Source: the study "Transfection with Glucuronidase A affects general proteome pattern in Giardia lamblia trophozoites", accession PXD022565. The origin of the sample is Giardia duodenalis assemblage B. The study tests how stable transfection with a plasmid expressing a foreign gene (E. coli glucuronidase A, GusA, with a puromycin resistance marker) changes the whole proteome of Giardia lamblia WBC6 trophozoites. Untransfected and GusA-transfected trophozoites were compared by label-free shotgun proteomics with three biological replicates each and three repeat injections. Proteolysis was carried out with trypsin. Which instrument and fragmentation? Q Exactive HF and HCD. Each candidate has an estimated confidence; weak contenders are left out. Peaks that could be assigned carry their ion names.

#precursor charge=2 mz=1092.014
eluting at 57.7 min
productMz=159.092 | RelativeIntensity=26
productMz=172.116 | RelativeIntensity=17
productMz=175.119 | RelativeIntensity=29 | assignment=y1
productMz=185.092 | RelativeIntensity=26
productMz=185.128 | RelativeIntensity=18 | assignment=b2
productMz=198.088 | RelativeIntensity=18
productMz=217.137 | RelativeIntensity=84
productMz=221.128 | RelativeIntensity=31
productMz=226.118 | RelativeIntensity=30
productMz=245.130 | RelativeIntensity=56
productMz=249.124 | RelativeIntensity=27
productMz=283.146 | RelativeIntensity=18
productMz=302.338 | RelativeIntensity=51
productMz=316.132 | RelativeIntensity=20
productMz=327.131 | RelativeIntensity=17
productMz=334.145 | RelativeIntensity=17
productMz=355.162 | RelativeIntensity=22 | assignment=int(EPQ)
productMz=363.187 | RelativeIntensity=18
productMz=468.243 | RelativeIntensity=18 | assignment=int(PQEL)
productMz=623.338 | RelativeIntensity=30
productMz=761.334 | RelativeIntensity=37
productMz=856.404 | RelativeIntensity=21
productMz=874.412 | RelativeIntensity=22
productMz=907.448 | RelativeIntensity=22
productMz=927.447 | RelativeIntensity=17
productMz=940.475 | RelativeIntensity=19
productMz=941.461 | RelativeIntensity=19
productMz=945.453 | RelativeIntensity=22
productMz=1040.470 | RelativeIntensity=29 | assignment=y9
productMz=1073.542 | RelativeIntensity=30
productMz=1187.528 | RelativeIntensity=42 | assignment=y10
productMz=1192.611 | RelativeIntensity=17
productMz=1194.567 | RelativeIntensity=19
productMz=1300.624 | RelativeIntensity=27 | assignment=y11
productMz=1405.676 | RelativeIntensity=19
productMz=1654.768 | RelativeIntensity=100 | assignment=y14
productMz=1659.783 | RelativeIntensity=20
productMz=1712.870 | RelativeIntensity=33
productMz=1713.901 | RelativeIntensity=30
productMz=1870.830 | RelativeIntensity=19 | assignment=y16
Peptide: AIQSEPQELFNGAFDVMMR
Confidence: 0.90
Theoretical neutral mass: 2182.0187 Da; Matched intensity: 27%; Bonds covered: 7 of 18; Neutral mass: 2182.013 Da; Residues whose order the peaks leave open: A1-I2, S4-E5, P6-E8, N11-M18